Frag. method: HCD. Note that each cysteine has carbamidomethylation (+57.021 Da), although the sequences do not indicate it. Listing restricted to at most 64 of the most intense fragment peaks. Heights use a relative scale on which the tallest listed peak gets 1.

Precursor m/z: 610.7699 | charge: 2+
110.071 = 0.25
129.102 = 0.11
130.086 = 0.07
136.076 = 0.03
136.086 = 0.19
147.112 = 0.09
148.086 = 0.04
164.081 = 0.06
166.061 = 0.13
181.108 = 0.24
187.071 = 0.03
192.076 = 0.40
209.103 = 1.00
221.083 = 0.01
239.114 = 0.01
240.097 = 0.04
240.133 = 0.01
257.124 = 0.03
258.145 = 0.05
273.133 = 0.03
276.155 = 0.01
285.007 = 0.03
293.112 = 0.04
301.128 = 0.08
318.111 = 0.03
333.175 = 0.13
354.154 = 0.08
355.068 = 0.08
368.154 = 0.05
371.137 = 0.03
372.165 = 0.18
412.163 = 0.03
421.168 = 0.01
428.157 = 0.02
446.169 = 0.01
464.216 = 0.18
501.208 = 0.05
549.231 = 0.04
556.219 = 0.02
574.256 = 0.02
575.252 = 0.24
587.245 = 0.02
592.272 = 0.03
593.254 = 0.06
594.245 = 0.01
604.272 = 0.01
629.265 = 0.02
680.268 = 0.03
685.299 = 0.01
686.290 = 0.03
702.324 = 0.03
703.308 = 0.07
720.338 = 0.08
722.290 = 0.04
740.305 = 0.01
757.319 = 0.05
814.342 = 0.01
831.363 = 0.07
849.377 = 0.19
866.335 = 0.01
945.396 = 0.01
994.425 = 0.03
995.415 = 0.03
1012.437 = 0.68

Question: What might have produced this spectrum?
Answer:
1. AHYEQQMGQ(+0.98)K (high, 99%)

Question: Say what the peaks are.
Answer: 147.112 = y1 | 276.155 = y2 | 333.175 = y3 | 464.216 = y4 | 592.272 = y5 | 720.338 = y6 | 849.377 = y7 | 1012.437 = y8 | 575.252 = y9^2 | 209.103 = b2 | 372.165 = b3 | 501.208 = b4 | 629.265 = b5 | 757.319 = b6 | 945.396 = b8 | 129.102 = y1-H2O | 130.086 = y1-NH3 | 258.145 = y2-H2O | 703.308 = y6-NH3 | 831.363 = y7-H2O | 994.425 = y8-H2O | 995.415 = y8-NH3 | 354.154 = b3-H2O | 740.305 = b6-NH3 | 181.108 = a2 | 187.071 = GQ(+0.98) internal | 257.124 = QQ internal | 273.133 = HY-CO internal | 293.112 = YE internal | 301.128 = HY internal | 318.111 = MGQ(+0.98) internal | 421.168 = YEQ internal | 446.169 = QMGQ(+0.98) internal | 549.231 = YEQQ internal | 110.071 = immonium H | 136.076 = immonium Y

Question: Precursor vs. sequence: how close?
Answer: Theory gives m/z 610.7719; the error is then -3.2 ppm.

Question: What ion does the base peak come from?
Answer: m/z 209.103 is b2: the first 2 residues (AH), charge 1+.

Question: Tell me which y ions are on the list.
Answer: y1, y2, y3, y4, y5, y6, y7, y8 and y9.